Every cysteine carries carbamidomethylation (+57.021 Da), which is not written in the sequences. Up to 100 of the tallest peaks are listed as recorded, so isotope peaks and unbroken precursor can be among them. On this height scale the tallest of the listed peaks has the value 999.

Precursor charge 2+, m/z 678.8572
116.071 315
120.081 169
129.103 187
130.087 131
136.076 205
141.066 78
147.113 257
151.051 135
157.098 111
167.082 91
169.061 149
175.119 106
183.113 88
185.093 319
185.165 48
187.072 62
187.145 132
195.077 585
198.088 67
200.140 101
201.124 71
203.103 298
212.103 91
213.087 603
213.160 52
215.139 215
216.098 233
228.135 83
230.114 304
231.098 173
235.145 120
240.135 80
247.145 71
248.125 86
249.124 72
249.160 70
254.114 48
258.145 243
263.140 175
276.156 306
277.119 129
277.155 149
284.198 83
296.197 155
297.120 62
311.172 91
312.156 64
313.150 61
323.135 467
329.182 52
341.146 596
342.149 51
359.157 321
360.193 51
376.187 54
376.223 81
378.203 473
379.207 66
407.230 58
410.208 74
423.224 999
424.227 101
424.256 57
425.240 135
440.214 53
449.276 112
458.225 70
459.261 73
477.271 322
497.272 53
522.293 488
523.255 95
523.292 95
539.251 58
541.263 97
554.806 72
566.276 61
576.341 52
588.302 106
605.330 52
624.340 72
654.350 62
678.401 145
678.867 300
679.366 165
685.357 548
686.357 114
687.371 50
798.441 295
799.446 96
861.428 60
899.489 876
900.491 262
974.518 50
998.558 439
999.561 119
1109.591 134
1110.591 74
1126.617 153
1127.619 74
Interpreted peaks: y3 = 423.22 | y7 = 899.49 | b2-H2O = 213.09 | b3-H2O = 341.15 | y5 = 685.36 | y4 = 522.29 | int. TLY = 378.20 | y8 = 998.56 | int. VTLY = 477.27 | b3 = 359.16 | a1 = 116.07 | y2 = 276.16 | a2 = 203.10 | y6 = 798.44 | y7 iso1 = 900.49 | y1 = 147.11 | y2-H2O = 258.15 | int. SQ = 216.10 | int. TL = 215.14 | imm Y = 136.08 | y1-H2O = 129.10 | int. YV = 263.14 | b2 = 231.10 | imm F = 120.08 | y9 = 1126.62 | int. LY = 277.16 | y9-NH3 = 1109.59 | int. TL-CO = 187.15 | y1-NH3 = 130.09 | int. FE = 277.12 | int. YV-CO = 235.15 | y8 iso1 = 999.56 | y5 iso1 = 686.36 | int. QV-CO = 200.14 | y3 iso1 = 424.23 | b5-H2O = 541.26 | y6 iso1 = 799.45 | int. LYVF = 523.29 | int. QVT-H2O = 311.17 | int. VT-H2O = 183.11 | int. QV = 228.14 | int. LYV = 376.22 | y9-NH3 iso1 = 1110.59 | int. YVF = 410.21 | y9 iso1 = 1127.62 | y9-H2O(2+) = 554.81 | int. FE-CO = 249.12 | int. VF = 247.15 | int. VT = 201.12 | int. LY-CO = 249.16 | b4 = 458.23 | int. SQ-H2O = 198.09 | int. TLY iso1 = 379.21 | b6-H2O = 654.35 | int. YVFE = 539.25 | int. VFE = 376.19 | b4-H2O = 440.21 | int. QVT = 329.18 | b3-H2O iso1 = 342.15 | int. TLY-H2O = 360.19
ID: [Acetyl]-TSQVTLYVFEK
Estimated confidence: 0.99
Chemical formula: C63H97N13O20; Calculated monoisotopic mass: 1355.6973 Da; Precursor error: +1.9 ppm; Backbone bonds with an ion: 9 of 10; Measured neutral mass: 1355.700 Da; Order not fixed by the main ion series: T1-S2

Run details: The material is from Homo sapiens. Sample details: clinical group: histologically normal; time: adult; material: spinal cord; extract: SDS-PAGE gel protein fractionation; method: gel fractionation, LTQ Orbitrap Elite; fraction: 17. Protease: trypsin. Fragmentation technique: HCD.